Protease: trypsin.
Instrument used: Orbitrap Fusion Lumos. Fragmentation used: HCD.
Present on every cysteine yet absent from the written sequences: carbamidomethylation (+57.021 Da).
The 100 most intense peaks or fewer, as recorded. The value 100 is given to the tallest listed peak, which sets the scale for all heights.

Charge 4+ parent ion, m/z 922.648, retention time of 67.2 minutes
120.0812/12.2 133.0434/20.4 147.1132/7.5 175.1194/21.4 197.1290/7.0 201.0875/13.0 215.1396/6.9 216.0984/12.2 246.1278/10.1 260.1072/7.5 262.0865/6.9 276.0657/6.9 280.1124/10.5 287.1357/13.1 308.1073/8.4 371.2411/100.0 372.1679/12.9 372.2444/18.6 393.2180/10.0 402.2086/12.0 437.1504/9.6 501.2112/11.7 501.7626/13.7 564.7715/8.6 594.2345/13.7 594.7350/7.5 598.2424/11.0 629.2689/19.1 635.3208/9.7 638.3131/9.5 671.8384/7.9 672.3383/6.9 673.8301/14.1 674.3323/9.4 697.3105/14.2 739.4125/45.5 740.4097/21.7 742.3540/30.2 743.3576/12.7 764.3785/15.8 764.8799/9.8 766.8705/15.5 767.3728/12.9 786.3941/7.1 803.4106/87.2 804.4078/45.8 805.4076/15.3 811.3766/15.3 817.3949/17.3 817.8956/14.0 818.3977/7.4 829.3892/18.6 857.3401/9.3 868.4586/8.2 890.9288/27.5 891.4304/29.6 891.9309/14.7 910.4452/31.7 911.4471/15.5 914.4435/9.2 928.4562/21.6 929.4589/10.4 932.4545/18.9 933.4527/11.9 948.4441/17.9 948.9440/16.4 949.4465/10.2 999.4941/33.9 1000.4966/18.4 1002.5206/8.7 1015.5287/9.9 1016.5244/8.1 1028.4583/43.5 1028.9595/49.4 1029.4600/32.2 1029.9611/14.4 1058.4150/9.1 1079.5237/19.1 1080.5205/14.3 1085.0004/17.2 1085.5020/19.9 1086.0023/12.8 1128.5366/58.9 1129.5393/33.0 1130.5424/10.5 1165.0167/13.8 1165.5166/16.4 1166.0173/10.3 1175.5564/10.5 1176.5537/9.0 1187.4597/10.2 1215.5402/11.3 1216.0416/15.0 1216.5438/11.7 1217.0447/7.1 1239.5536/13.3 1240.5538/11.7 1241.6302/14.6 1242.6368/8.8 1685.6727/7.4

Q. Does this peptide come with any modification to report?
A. Modifications to report: none.

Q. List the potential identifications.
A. VCSGHGVCSNEATCICDFTWAGTDCSIRDPVR (99%)

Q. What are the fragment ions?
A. y1 +R 175.12; y3 +PV 371.24; y8 1002.52; y8^2 501.76; y11^2 +GTD 638.31; y12^2 +A 673.83; y13^2 +W 766.87; y14^2 +T 817.39; y15^2 +F 890.93; y16^2 +D 948.44; y17^2 +C 1028.46; y18^2 +I 1085.00; y19^2 +C 1165.02; y20^2 +T 1215.54; b2 +VC 260.11; b6 598.24; b7 +V 697.31; b8 +C 857.34; b10 +SN 1058.42; b11 +E 1187.46; b11^2 594.23; Imm-F 120.08; Imm-C(cam) 133.04; y3 13C 372.24; b11^2 13C 594.74; y12^2 13C 674.33; y13^2 13C 767.37; y14^2 13C 817.90; y14^2 13C2 818.40; y15^2 13C 891.43; y15^2 13C2 891.93; y16^2 13C 948.94; y16^2 13C2 949.45; y17^2 13C 1028.96; y17^2 13C2 1029.46; y17^2 13C3 1029.96; y18^2 13C 1085.50; y18^2 13C2 1086.00; y19^2 13C 1165.52; y19^2 13C2 1166.02; y20^2 13C 1216.04; y20^2 13C2 1216.54; y20^2 13C3 1217.04
Apparently also in the isolation window: AYHEQLSVAEITNACFEPANQM[Oxidation]VK/3 at m/z 922.77, with y1 147.11; b3 372.17; y3 393.22; b4 501.21; b5 629.27; y5 635.32; b6 742.35; y7 803.41; b7 829.39; b8 928.46; y8 932.45; b9 999.49; y9 1079.52; b10 1128.54; y10 1239.55